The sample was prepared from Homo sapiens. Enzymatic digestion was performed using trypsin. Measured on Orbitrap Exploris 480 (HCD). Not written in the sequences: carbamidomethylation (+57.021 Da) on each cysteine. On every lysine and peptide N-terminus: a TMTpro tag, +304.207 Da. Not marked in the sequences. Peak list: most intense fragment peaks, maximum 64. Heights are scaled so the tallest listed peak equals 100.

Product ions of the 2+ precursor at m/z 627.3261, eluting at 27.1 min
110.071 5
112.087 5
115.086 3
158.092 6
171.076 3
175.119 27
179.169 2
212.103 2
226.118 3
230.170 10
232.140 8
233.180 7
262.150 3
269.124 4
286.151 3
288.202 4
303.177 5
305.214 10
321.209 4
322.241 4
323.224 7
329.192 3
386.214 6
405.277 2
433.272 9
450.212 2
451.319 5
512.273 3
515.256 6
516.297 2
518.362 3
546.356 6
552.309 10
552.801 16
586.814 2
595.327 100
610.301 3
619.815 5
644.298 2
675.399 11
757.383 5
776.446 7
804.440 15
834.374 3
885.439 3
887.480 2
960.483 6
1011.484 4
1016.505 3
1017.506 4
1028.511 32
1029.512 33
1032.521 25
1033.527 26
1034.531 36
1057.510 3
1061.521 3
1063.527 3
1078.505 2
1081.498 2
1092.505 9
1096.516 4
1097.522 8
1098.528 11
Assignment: QIEEM[Oxidation]QR - 98%
From protein: Exostosin-2 (EXT2, Q93063)
Residues: 384-390
Measured neutral mass: 1252.638 Da
Fragment assignments:
ion	m/z
Imm-R-NH3	112.087
y1-NH3	158.092
y1	175.119
y2-NH3	286.151
y2	303.177
intact tag	305.214
y3-CH4SO	386.214
a1	405.277
b1	433.272
y3	450.212
y4-CH4SO	515.256
a2	518.362
b2	546.356
p-CH4SO^2	595.327
y5-CH4SO	644.298
b3	675.399
y6-CH4SO	757.383
a4	776.446
b4	804.440
b5-CH4SO	887.480
b6-H2O	1061.521